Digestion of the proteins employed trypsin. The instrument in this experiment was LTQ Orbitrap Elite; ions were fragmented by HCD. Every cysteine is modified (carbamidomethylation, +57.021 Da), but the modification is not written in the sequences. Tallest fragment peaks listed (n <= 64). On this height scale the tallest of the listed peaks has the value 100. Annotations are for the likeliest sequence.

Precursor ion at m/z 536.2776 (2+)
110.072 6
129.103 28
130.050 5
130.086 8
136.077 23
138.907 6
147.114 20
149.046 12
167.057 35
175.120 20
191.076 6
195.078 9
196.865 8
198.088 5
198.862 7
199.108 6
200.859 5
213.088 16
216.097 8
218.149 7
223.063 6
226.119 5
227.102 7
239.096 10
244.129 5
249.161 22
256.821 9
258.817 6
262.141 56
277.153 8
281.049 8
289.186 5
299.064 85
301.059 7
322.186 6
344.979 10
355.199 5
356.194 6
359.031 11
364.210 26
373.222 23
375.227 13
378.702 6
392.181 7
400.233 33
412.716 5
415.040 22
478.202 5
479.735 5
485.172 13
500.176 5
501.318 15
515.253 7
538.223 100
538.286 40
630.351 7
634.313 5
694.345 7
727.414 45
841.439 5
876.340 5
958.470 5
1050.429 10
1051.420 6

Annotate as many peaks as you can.
- 130.050: b1
- 175.120: y1
- 213.088: b2-H2O
- 355.199: y6-H2O++
- 356.194: y3-NH3
- 364.210: y6++
- 373.222: y3
- 412.716: y7-NH3++
- 501.318: y4
- 630.351: y5
- 727.414: y6

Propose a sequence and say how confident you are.
(ac)-STNPEKPTR, 99%